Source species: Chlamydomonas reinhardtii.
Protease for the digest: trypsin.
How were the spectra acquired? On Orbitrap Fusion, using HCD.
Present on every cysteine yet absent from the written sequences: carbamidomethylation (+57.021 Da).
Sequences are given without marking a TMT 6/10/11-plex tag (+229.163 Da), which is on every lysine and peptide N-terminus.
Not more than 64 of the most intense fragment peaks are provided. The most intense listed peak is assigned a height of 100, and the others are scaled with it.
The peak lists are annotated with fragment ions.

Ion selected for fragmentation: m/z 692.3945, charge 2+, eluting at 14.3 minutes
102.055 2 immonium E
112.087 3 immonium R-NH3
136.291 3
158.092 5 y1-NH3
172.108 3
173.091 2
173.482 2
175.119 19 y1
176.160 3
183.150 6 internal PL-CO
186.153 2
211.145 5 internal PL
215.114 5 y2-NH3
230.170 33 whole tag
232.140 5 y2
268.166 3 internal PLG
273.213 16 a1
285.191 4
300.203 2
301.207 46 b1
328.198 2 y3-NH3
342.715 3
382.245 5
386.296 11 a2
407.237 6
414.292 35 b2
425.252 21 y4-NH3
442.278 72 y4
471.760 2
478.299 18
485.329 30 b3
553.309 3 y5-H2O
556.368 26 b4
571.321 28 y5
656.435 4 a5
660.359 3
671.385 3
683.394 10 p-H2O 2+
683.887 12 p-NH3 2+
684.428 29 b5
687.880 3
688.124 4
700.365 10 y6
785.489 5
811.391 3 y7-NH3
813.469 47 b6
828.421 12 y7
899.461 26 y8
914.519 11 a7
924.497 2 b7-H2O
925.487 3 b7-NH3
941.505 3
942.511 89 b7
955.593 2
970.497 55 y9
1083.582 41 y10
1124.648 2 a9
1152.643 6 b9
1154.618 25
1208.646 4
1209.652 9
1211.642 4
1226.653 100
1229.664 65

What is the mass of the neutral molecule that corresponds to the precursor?
1382.774 Da, which is the difference m/z − 1.00728 multiplied by 2.

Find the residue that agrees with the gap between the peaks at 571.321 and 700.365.
Gap: 129.044 | Match: glutamate (E) | Residue mass: 129.043

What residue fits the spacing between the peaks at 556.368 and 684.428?
The spacing of 128.060 matches glutamine (Q), whose residue mass is 128.059.

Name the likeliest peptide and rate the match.
AIAAQEEPLGR
Probability correct: 99%

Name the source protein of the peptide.
glutamate-5-semialdehyde dehydrogenase (CHLRE_03g146527v5, A0A2K3DVH9), residues 292 to 302.

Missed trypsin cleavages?
No, none.

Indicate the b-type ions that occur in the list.
b1, b2, b3, b4, b5, b6, b7 and b9.